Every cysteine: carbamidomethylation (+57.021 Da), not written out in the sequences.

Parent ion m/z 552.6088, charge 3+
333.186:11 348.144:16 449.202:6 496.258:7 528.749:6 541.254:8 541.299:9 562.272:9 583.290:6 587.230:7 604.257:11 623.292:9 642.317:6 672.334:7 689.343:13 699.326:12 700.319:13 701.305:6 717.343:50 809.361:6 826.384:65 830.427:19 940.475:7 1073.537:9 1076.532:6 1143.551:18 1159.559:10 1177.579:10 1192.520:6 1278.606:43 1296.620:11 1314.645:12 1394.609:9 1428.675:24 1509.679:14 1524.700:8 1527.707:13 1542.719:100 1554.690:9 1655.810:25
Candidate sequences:
  INNHTHIWGSYWK (confidence 99%)
PTMs: none
Molecular formula: C78H106N22O19
Mass error: +2.5 ppm
Matched intensity: 72%
Precursor neutral mass: 1654.805 Da
Order not fixed by the main ion series: W8-G9
Identified fragments:
333.186  y2
496.258  y3
528.749  b9-NH3++
562.272  b5-H2O
583.290  y4
623.292  y5-NH3
699.326  b6-H2O
700.319  b6-NH3
717.343  b6
809.361  y6-NH3
826.384  y6
830.427  b7
1073.537  b9
1076.532  y8
1143.551  b10-NH3
1159.559  y9-H2O
1177.579  y9
1296.620  y10-H2O
1314.645  y10
1428.675  y11
1509.679  b12
1524.700  y12-H2O
1542.719  y12
1655.810  precursor

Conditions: Derived from Mus musculus. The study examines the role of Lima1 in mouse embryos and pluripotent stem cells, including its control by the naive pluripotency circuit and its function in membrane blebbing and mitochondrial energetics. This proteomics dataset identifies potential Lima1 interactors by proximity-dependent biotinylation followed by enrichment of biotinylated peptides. Conditions of this sample: treatment: proximity-dependent biotinylation of Lima1 interactors; extract: anti-biotin antibody enrichment of biotinylated peptides. Digest: trypsin. Instrument = timsTOF Pro. Fragment peaks have been charge-reduced to 1+ wherever their charge could be determined.